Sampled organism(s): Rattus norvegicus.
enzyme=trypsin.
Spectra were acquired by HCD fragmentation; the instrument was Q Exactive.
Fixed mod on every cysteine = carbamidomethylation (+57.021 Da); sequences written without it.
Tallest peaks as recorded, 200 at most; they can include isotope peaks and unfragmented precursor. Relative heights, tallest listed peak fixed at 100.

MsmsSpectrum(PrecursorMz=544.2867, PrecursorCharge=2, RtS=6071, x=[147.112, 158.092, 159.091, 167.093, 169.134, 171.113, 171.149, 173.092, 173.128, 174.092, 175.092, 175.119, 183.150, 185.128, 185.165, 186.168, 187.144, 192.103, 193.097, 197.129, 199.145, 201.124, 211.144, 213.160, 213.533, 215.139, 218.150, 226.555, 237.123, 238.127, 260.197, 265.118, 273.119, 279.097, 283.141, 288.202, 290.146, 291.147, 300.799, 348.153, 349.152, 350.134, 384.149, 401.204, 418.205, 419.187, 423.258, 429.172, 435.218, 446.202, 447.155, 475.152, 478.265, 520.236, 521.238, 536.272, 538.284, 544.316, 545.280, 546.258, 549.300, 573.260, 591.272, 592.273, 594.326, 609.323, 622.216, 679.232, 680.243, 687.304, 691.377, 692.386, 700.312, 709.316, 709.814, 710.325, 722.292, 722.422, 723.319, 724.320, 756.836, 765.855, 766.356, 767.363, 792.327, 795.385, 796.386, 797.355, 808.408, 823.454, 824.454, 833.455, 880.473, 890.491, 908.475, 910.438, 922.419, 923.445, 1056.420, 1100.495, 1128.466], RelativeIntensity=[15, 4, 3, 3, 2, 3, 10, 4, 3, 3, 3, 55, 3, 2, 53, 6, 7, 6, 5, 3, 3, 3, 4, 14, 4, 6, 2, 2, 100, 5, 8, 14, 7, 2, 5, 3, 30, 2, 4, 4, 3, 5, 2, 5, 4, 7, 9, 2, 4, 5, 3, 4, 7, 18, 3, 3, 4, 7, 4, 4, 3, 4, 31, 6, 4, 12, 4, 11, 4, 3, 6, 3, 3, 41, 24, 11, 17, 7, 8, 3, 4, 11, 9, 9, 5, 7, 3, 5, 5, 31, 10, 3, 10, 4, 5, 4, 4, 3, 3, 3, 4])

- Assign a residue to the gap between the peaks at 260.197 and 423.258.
  Gap of 163.061 observed, consistent with residue mass 163.063 for tyrosine (Y).

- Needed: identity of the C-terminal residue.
  That is lysine (K).

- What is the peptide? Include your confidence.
  TYTLADYLK (0.99)

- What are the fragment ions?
    147.112 y1
  260.197 y2
  423.258 y3
  538.284 y4
  609.323 y5
  823.454 y7
  265.118 b2
  348.153 b3-H2O
  923.445 b8-H2O
  237.123 a2
  350.134 int(ADY)
  401.204 int(TLAD)
  238.127 a2 13C
  824.454 y7 13C

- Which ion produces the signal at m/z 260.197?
  The peak at m/z 260.197 is y2: the last 2 residues (LK), charge 1+.

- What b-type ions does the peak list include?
  b2.